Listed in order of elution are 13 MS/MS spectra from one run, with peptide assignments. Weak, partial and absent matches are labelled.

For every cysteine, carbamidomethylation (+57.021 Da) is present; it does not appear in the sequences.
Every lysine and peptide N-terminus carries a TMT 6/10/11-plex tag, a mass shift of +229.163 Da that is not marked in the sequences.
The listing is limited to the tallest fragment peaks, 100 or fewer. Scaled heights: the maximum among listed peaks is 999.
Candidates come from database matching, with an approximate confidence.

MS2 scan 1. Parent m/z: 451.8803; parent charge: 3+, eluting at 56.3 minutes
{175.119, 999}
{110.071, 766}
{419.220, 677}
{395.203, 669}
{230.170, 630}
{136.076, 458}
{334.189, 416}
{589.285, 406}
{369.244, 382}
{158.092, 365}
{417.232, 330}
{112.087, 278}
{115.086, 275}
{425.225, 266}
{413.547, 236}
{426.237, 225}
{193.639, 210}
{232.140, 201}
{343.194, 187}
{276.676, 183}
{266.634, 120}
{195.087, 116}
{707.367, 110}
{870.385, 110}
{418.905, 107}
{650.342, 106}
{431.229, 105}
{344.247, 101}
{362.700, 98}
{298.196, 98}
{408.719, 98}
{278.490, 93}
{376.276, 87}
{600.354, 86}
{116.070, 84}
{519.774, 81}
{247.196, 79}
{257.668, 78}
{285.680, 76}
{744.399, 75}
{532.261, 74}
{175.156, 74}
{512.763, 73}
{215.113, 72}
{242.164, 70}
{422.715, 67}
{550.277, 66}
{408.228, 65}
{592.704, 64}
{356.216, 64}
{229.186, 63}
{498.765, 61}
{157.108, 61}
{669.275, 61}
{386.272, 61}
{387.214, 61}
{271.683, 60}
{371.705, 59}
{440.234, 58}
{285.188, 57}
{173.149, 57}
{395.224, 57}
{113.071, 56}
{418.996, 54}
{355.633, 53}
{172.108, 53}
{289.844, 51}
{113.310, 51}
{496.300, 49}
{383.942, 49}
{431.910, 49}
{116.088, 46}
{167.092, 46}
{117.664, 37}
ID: RPS[+79.9663]DGHYGR
Confidence: high
Precursor error: +0.1 ppm; Measured neutral mass: 1352.619 Da; Residues whose order the peaks leave open: S3-D4
Peaks accounted for: 110.071 imm. H, 112.087 imm. R-NH3, 136.076 imm. Y, 157.108 y1-H2O, 158.092 y1-NH3, 167.092 int GH-CO, 175.119 y1, 193.639 b1^2+, 195.087 int GH, 215.113 y2-NH3, 230.170 tag ion, 232.140 y2, 242.164 b2^2+, 266.634 y4^2+, 276.676 b3-H3PO4^2+, 334.189 b4-H3PO4^2+, 362.700 b5-H3PO4^2+, 386.272 b1, 395.203 y3, 419.220 parent-H3PO4^3+, 431.229 b6-H3PO4^2+, 512.763 b7-H3PO4^2+, 532.261 y4, 589.285 y5, 870.385 y8-H3PO4

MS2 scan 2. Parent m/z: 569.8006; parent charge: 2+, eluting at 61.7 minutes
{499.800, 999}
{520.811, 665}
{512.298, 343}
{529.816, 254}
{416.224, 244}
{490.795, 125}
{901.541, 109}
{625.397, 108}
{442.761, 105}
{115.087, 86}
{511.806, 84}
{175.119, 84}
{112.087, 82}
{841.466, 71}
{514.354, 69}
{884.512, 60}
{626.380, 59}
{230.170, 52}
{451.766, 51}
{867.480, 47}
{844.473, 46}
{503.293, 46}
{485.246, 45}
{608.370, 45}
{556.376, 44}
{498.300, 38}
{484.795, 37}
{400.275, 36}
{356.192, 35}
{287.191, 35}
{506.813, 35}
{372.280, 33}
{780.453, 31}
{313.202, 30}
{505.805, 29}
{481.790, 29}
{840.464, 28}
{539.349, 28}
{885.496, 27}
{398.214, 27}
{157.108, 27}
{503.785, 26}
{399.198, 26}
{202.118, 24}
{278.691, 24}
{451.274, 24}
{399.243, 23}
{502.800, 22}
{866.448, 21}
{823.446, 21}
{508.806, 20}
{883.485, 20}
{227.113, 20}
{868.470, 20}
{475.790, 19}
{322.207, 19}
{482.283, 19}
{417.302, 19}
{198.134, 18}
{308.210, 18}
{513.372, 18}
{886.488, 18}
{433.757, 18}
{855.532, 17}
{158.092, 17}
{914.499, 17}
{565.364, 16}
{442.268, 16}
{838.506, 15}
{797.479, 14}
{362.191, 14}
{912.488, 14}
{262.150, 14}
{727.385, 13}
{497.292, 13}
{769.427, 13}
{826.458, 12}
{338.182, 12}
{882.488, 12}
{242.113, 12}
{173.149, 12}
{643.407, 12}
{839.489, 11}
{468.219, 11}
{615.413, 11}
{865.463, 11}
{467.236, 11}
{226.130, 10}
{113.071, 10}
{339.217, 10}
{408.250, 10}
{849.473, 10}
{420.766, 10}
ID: GLRS[+79.9663]PGSR
Confidence: medium
Next best: GLRSPGS[+79.9663]R [very low]
Measured neutral mass: 1137.587 Da
Peaks accounted for (first sequence): 112.087 imm. R-NH3, 157.108 y1-H2O, 158.092 y1-NH3, 175.119 y1, 230.170 tag ion, 242.113 int PGS, 262.150 y2, 287.191 b1, 313.202 b4-H3PO4^2+, 362.191 b4^2+, 372.280 a2, 398.214 y4-H2O, 399.198 y4-NH3, 400.275 b2, 416.224 y4, 433.757 b7-H3PO4^2+, 485.246 y5-H3PO4, 520.811 parent-H3PO4^2+, 539.349 b3-NH3, 556.376 b3, 625.397 b4-H3PO4

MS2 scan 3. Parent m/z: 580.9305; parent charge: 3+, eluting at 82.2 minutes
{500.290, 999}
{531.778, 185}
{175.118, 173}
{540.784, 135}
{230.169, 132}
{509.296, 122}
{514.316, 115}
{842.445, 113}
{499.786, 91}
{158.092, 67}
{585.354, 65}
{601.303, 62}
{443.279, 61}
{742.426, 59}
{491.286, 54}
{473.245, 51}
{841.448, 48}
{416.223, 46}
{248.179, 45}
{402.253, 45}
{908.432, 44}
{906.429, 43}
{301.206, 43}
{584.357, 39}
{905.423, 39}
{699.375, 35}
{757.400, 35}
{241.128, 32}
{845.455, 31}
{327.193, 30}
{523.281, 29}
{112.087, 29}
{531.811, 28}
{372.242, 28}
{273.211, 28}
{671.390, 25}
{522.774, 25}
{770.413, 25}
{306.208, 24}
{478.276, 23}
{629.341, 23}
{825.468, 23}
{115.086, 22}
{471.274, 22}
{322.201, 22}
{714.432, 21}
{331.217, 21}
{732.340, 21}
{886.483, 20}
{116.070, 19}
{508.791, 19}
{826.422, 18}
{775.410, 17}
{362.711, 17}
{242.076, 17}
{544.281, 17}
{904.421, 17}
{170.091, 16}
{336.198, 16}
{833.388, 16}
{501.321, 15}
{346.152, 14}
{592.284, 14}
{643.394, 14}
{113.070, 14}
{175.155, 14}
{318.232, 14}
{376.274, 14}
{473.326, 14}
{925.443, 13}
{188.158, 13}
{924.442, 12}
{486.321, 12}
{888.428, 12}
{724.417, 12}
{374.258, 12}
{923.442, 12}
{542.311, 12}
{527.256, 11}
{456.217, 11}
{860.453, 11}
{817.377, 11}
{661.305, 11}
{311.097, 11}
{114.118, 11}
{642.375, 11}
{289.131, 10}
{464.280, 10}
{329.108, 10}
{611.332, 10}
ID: AAAAAGS[+79.9663]DSEGAGPSGR
Confidence: fairly high
Precursor error: +1.0 ppm; Measured neutral mass: 1739.770 Da; Residues whose order the peaks leave open: S7-D8, S9-E10, P14-G16
Peaks accounted for: 112.087 imm. R-NH3, 158.092 y1-NH3, 175.118 y1, 230.169 tag ion, 273.211 a1, 301.206 b1, 372.242 b2, 416.223 y4, 443.279 b3, 456.217 y5-NH3, 473.245 y5, 486.321 a4, 514.316 b4, 527.256 y6-NH3, 544.281 y6, 585.354 b5, 601.303 y7, 642.375 b6, 817.377 y9, 826.422 b8-H3PO4

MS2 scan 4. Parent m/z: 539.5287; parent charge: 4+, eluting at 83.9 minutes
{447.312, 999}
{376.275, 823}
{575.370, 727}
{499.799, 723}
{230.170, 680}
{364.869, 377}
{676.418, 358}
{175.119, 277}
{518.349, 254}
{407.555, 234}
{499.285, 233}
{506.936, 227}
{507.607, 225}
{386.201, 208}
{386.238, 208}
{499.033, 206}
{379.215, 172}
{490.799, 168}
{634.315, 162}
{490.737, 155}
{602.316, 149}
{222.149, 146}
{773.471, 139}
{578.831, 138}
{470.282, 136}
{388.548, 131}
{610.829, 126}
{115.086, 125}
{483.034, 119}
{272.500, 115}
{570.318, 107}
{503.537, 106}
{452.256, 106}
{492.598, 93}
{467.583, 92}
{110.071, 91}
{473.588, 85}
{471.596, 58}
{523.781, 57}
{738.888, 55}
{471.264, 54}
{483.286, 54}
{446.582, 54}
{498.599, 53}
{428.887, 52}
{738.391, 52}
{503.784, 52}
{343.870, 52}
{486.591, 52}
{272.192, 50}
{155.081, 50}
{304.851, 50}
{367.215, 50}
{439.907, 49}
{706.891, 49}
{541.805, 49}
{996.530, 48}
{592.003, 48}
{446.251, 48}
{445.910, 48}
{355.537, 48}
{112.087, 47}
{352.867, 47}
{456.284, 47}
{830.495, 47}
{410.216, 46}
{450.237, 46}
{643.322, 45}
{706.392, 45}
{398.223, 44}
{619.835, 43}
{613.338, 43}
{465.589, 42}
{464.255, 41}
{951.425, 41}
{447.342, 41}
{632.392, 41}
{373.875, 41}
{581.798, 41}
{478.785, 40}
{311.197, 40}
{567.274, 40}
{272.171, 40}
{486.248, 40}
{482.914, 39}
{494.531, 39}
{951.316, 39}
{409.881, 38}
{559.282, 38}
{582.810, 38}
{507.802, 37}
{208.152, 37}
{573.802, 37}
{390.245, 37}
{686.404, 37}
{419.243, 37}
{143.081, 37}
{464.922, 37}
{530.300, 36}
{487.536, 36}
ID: GRPM[+15.9949]RPM[+15.9949]S[+79.9663]AGPTGAAK
Confidence: high
Precursor error: +0.6 ppm; Measured neutral mass: 2154.086 Da; Residues whose order the peaks leave open: G1-R2, P3-A9
Peaks accounted for: 112.087 imm. R-NH3, 222.149 b2^2+, 230.170 tag ion, 376.275 y1, 447.312 y2, 518.349 y3, 575.370 y4, 676.418 y5, 773.471 y6, 830.495 y7

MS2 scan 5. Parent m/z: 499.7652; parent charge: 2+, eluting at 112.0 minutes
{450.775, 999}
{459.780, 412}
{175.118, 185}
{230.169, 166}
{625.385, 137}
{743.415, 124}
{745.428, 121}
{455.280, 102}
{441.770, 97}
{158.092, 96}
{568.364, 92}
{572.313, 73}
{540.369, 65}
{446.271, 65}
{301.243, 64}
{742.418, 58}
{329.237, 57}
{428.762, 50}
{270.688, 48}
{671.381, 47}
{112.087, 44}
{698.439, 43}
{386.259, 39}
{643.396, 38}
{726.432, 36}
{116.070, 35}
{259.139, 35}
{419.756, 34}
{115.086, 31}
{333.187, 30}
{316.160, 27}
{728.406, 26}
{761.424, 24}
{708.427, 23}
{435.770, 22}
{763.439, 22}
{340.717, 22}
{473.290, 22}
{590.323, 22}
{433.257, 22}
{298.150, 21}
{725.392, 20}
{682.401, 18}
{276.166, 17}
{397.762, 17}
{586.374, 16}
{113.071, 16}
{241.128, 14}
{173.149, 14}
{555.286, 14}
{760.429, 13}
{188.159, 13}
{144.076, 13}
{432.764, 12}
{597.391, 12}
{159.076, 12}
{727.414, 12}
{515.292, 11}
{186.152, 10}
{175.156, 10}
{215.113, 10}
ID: VGS[+79.9663]LGTR
Confidence: high
Precursor error: -0.2 ppm; Measured neutral mass: 997.516 Da; Residues whose order the peaks leave open: none
Peaks accounted for: 112.087 imm. R-NH3, 158.092 y1-NH3, 159.076 int GT, 175.118 y1, 230.169 tag ion, 259.139 y2-NH3, 276.166 y2, 301.243 a1, 316.160 y3-NH3, 329.237 b1, 333.187 y3, 386.259 b2, 446.271 y4, 450.775 parent-H3PO4^2+, 455.280 b3-H3PO4, 515.292 y5-H3PO4, 568.364 b4-H3PO4, 572.313 y6-H3PO4, 625.385 b5-H3PO4, 726.432 b6-H3PO4

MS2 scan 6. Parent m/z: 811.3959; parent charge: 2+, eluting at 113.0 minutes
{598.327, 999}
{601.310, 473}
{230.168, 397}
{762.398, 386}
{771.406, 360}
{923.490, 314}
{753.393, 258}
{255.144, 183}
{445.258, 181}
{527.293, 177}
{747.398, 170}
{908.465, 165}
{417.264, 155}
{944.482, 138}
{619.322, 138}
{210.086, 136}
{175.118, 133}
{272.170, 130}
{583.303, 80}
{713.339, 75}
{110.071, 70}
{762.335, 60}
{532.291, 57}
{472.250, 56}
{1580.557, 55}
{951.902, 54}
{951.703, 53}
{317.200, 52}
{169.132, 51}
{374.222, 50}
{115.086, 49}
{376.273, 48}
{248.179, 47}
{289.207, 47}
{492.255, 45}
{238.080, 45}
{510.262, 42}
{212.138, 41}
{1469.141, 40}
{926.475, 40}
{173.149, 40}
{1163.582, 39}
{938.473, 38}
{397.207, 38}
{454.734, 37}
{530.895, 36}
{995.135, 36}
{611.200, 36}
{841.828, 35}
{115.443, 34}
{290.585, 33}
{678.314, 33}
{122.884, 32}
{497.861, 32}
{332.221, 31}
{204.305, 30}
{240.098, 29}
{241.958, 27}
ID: SGASS[+79.9663]PIDAPASPR
Confidence: high
Precursor error: +3.8 ppm; Measured neutral mass: 1620.777 Da; Residues whose order the peaks leave open: P6-D8, P10-S12
Peaks accounted for: 175.118 y1, 230.168 tag ion, 255.144 y2-NH3, 272.170 y2, 289.207 a1, 317.200 b1, 374.222 b2, 397.207 int PIDA, 417.264 a3, 445.258 b3, 510.262 y5-NH3, 527.293 y5, 532.291 b4, 598.327 y6, 601.310 b5-H3PO4, 762.398 parent-H3PO4^2+, 923.490 y9, 926.475 b8-H3PO4

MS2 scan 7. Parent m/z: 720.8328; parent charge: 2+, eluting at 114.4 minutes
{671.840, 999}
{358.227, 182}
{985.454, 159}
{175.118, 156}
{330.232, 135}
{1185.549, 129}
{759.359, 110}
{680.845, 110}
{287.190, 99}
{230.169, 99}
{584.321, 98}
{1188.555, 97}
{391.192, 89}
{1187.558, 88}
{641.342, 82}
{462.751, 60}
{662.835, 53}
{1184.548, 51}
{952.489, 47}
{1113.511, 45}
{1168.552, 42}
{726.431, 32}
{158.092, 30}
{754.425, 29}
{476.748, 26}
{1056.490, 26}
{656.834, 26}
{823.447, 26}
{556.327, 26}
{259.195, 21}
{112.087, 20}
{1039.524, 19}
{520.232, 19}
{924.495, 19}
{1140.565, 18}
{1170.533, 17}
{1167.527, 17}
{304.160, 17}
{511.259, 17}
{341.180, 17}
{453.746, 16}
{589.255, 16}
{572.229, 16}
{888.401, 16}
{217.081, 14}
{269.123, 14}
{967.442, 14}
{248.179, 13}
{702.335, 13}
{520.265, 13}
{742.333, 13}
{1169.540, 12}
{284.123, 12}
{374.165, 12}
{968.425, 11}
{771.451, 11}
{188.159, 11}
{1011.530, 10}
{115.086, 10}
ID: GAPEGLS[+79.9663]ESER
Confidence: high
Precursor error: +1.0 ppm; Measured neutral mass: 1439.651 Da; Residues whose order the peaks leave open: P3-E4
Peaks accounted for: 112.087 imm. R-NH3, 158.092 y1-NH3, 175.118 y1, 217.081 int ES, 230.169 tag ion, 259.195 a1, 284.123 int PEG, 287.190 b1, 304.160 y2, 330.232 a2, 358.227 b2, 374.165 y3-NH3, 391.192 y3, 520.232 y4, 556.327 a4, 584.321 b4, 589.255 y5-H3PO4, 641.342 b5, 671.840 parent-H3PO4^2+, 702.335 y6-H3PO4, 726.431 a6, 754.425 b6, 759.359 y7-H3PO4, 823.447 b7-H3PO4, 888.401 y8-H3PO4, 952.489 b8-H3PO4, 985.454 y9-H3PO4, 1039.524 b9-H3PO4, 1056.490 y10-H3PO4, 1168.552 b10-H3PO4

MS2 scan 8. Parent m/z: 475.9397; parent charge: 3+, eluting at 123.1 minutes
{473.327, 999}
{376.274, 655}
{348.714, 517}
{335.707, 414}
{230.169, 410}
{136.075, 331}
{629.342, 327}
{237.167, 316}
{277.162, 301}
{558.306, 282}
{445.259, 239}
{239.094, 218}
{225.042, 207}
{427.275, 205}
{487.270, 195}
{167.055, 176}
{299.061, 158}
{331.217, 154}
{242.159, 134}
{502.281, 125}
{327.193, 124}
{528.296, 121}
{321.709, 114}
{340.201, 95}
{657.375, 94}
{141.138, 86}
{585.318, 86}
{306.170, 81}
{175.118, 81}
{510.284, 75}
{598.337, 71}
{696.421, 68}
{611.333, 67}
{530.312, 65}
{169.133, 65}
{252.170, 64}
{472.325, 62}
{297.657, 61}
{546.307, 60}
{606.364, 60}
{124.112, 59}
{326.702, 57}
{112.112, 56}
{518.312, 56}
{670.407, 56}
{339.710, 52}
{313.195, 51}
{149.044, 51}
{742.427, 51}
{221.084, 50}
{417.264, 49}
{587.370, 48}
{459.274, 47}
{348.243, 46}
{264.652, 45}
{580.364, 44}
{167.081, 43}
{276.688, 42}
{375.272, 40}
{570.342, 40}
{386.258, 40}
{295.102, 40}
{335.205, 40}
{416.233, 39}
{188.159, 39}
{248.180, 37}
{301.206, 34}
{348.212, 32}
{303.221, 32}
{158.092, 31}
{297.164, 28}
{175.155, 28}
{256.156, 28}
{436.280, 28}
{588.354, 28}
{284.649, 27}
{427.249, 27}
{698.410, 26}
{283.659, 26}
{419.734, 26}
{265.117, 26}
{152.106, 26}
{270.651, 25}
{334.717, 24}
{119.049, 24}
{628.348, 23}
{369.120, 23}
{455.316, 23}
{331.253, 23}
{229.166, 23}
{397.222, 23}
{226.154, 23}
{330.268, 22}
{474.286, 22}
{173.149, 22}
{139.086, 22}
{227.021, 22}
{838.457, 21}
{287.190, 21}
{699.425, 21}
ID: EGAAVYETK
Confidence: fairly high
Precursor error: +3.9 ppm; Measured neutral mass: 1424.797 Da; Residues whose order the peaks leave open: E1-G2, E7-T8
Peaks accounted for: 136.075 imm. Y, 230.169 tag ion, 331.217 a1, 376.274 y1, 416.233 b2, 459.274 a3, 487.270 b3, 530.312 a4, 558.306 b4, 588.354 y3-H2O, 606.364 y3, 657.375 b5

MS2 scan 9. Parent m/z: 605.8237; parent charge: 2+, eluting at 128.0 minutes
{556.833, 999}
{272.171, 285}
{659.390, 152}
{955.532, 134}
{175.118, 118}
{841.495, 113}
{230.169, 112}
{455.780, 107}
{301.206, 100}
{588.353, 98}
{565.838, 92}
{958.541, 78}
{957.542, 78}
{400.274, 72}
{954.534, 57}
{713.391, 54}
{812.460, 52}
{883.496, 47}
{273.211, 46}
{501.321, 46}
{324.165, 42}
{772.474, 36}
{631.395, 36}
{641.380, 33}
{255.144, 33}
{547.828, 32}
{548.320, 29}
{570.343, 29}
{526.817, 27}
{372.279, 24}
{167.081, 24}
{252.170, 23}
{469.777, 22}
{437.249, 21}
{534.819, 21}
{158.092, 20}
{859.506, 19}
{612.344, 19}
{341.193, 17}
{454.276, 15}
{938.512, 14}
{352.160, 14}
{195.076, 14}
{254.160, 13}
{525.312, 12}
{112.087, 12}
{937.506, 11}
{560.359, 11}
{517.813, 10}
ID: AVTSALS[+79.9663]PR
Confidence: high
Precursor error: +0.6 ppm; Measured neutral mass: 1209.633 Da; Residues whose order the peaks leave open: none
Peaks accounted for: 112.087 imm. R-NH3, 158.092 y1-NH3, 175.118 y1, 230.169 tag ion, 254.160 y2-H2O, 255.144 y2-NH3, 272.171 y2, 273.211 a1, 301.206 b1, 341.193 y3-H3PO4, 372.279 a2, 400.274 b2, 454.276 y4-H3PO4, 501.321 b3, 525.312 y5-H3PO4, 556.833 parent-H3PO4^2+, 560.359 a4, 570.343 b4-H2O, 588.353 b4, 612.344 y6-H3PO4, 631.395 a5, 641.380 b5-H2O, 659.390 b5, 713.391 y7-H3PO4, 772.474 b6, 812.460 y8-H3PO4, 841.495 b7-H3PO4

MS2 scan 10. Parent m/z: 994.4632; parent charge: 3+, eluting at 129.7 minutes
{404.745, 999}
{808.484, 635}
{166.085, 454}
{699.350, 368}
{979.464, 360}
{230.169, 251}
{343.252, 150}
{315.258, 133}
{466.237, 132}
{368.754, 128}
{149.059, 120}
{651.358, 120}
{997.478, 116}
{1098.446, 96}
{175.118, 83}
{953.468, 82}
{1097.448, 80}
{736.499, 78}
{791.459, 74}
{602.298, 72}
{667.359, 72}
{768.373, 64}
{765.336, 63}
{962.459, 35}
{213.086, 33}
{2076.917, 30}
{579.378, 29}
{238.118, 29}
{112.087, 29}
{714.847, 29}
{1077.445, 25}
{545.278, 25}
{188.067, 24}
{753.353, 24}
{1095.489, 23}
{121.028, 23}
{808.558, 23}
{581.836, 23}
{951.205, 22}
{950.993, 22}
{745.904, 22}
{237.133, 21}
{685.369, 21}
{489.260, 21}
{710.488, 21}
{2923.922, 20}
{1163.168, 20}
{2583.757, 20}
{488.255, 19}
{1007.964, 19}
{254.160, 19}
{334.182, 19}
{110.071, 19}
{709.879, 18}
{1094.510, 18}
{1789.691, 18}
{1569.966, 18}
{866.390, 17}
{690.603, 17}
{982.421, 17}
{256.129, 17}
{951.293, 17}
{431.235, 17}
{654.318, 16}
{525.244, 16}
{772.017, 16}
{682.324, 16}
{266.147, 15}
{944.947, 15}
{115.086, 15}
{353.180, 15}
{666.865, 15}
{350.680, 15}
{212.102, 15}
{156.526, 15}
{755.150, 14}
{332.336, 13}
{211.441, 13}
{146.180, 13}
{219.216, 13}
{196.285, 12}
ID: IPRPDPPASGGGSAAGGDDPNS[+79.9663]PGGGAGGAR
Confidence: fairly high
Precursor error: +1.7 ppm; Measured neutral mass: 2980.368 Da; Residues whose order the peaks leave open: P2-D5, P6-S13, A14-D19, P20-S22, A27-A30
Peaks accounted for: 112.087 imm. R-NH3, 175.118 y1, 212.102 int PN, 213.086 int PD, 230.169 tag ion, 238.118 int PAS-H2O, 254.160 int PR, 256.129 int PAS, 266.147 int PPA, 315.258 a1, 343.252 b1, 353.180 int PPAS, 404.745 b5^2+, 431.235 y5, 466.237 int PRPD, 488.255 y6, 545.278 y7, 579.378 b3-NH3, 602.298 y8, 682.324 y9-NH3, 699.350 y9, 709.879 b13^2+, 768.373 y10-H3PO4, 791.459 b5-NH3, 808.484 b5, 979.464 y12-H3PO4, 1077.445 y12

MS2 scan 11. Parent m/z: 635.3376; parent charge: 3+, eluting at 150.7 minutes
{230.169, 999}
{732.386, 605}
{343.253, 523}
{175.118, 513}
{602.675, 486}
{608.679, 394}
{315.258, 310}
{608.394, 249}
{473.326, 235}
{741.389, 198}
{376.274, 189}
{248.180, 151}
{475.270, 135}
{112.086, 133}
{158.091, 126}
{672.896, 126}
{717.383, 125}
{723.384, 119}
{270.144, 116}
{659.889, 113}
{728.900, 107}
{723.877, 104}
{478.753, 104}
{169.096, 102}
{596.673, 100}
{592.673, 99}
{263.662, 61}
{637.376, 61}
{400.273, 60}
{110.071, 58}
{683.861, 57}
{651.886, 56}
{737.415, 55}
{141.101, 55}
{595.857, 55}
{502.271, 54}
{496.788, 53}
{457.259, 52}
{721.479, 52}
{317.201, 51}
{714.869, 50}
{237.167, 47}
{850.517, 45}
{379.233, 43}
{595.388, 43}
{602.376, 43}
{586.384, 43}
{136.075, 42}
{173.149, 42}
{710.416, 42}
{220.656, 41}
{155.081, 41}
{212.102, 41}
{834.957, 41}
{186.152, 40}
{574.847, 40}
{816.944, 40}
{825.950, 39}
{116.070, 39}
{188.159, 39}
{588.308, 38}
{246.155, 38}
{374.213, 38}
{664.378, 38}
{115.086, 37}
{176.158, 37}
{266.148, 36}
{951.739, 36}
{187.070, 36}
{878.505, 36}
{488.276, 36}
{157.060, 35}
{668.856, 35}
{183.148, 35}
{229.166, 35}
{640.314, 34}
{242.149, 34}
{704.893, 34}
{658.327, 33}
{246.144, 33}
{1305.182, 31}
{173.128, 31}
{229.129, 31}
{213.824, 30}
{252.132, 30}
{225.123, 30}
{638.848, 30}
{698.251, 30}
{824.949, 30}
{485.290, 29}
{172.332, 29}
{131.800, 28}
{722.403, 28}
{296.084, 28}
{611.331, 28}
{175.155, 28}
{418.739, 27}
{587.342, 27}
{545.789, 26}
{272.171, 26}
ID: LPPALEAARSS[+79.9663]QQAR
Confidence: low
Next best: LPPALEAARS[+79.9663]SQQAR [low]
Measured neutral mass: 1902.991 Da
Peaks accounted for (first sequence): 112.086 imm. R-NH3, 158.091 y1-NH3, 175.118 y1, 229.129 y2-NH3, 230.169 tag ion, 246.155 y2, 266.148 int PPA, 315.258 a1, 343.253 b1, 374.213 y3, 379.233 int PPAL, 478.753 y9-H3PO4^2+, 502.271 y4, 574.847 b9^2+, 602.675 parent-H3PO4^3+, 608.394 b4, 658.327 y6-H3PO4, 683.861 y13-H3PO4^2+, 721.479 b5, 732.386 y14-H3PO4^2+, 850.517 b6

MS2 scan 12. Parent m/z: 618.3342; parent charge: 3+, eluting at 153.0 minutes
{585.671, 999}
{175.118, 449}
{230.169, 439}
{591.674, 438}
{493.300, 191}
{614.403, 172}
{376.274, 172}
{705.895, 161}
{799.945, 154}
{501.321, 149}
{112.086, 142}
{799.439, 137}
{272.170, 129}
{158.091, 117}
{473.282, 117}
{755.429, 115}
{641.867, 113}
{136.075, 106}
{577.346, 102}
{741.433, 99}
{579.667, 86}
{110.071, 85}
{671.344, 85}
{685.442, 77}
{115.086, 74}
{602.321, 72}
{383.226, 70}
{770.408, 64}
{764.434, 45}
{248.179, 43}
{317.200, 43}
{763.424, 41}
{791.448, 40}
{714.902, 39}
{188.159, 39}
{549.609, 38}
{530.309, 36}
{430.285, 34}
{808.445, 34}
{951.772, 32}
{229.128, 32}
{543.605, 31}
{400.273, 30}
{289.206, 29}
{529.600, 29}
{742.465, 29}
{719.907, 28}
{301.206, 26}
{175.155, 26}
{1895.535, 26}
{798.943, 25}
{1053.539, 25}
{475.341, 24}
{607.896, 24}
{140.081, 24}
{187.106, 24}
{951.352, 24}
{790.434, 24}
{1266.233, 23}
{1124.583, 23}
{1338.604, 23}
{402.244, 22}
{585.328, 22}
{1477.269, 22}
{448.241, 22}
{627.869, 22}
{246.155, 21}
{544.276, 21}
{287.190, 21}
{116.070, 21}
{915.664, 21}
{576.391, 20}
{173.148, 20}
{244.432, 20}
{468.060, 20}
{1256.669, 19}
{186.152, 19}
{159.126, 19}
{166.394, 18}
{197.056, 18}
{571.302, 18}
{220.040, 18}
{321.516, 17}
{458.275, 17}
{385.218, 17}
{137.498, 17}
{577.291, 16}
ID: SLALAGSRVS[+79.9663]EAGVAR
Confidence: high
Precursor error: +2.0 ppm; Measured neutral mass: 1851.981 Da; Residues whose order the peaks leave open: S7-R8, V9-S10, G13-V14
Peaks accounted for: 112.086 imm. R-NH3, 158.091 y1-NH3, 175.118 y1, 229.128 y2-NH3, 230.169 tag ion, 246.155 y2, 289.206 a1, 317.200 b1, 385.218 y4-NH3, 402.244 y4, 430.285 b2, 473.282 y5, 493.300 b8^2+, 501.321 b3, 571.302 y12-H3PO4^2+, 577.346 b10-H3PO4^2+, 585.671 parent-H3PO4^3+, 602.321 y6, 614.403 b4, 641.867 b11-H3PO4^2+, 671.344 y7-H3PO4, 685.442 b5, 705.895 b13-H3PO4^2+, 719.907 y15-H3PO4^2+, 742.465 b6, 755.429 b14-H3PO4^2+, 770.408 y8-H3PO4

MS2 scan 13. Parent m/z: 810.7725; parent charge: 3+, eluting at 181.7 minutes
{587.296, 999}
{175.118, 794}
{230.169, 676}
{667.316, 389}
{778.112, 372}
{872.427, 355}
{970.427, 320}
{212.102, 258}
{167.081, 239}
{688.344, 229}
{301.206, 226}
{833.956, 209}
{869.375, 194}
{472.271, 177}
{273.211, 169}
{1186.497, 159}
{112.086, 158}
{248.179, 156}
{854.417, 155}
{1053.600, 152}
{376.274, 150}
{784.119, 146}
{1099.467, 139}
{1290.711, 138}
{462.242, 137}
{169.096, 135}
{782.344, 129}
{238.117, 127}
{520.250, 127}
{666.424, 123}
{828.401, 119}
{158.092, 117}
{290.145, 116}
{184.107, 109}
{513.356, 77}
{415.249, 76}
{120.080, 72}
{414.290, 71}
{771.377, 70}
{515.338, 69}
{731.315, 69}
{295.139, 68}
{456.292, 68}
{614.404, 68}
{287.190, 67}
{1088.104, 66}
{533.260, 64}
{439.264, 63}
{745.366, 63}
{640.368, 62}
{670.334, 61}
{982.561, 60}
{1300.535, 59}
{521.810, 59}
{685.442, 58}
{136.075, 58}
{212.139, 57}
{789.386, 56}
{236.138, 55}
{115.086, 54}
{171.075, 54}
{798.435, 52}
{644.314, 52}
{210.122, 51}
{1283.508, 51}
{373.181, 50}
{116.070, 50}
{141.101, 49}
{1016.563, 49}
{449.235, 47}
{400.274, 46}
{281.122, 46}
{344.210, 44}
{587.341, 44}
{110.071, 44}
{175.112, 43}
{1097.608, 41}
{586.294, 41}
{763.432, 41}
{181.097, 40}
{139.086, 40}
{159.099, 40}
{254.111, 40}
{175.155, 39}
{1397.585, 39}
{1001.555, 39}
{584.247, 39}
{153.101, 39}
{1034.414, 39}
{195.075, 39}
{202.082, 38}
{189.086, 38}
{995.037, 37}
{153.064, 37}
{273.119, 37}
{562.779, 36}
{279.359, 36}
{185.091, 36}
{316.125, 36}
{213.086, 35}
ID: ALTVAGGSRPGT[+79.9663]ASSAAPLPAIR
Confidence: fairly high
Precursor error: -1.6 ppm; Measured neutral mass: 2429.296 Da; Residues whose order the peaks leave open: G6-R9, P10-T12, S14-A17, P18-L19, P20-I22
Peaks accounted for: 112.086 imm. R-NH3, 158.092 y1-NH3, 175.118 y1, 202.082 int GGS, 230.169 tag ion, 273.119 int AGGS, 273.211 a1, 301.206 b1, 414.290 b2, 439.264 y4-NH3, 456.292 y4, 515.338 b3, 521.810 b9^2+, 614.404 b4, 640.368 b12-H3PO4^2+, 666.424 y6, 685.442 b5, 778.112 parent-H3PO4^3+, 798.435 b16-H3PO4^2+, 833.956 b17-H3PO4^2+, 982.561 y10, 1016.563 y22-H3PO4^2+, 1053.600 y11, 1290.711 y14-H3PO4

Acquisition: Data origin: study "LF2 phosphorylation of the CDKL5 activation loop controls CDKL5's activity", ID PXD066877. The sample material stems from Chlamydomonas reinhardtii. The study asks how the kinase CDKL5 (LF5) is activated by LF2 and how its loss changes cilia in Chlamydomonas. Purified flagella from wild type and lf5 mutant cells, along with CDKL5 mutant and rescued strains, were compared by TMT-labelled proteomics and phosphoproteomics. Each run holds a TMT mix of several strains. The proteins underwent trypsin digestion. Fragmentation type: HCD.